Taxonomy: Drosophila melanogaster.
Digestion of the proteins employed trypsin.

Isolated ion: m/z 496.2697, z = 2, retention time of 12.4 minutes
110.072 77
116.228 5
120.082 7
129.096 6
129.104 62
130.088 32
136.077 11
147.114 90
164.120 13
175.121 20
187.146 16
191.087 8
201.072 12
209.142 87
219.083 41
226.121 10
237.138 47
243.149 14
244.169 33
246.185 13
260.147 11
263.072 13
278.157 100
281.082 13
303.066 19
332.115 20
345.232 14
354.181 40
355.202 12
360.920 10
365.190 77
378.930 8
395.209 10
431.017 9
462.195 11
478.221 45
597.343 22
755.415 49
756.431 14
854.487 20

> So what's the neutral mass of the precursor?
Neutral mass = 2 × (m/z − 1.00728) = 990.525 Da.

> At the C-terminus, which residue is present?
That is lysine (K).

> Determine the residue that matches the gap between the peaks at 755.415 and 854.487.
Between the peaks lies a gap of 99.072, matching valine (V), for which the residue mass is 99.068.

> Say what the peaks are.
m/z 110.072: H immonium
m/z 129.104: y1-H2O
m/z 130.088: y1-NH3
m/z 147.114: y1
m/z 209.142: a2
m/z 226.121: int PQ
m/z 237.138: b2
m/z 244.169: y2
m/z 354.181: int PQQ
m/z 355.202: y3-NH3
m/z 395.209: b4
m/z 597.343: y5
m/z 755.415: y7
m/z 854.487: y8

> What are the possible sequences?
  HVSAPQQPK (very high, 98%)

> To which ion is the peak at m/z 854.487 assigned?
It is y8 at m/z 854.487: the last 8 residues (VSAPQQPK), charge 1+.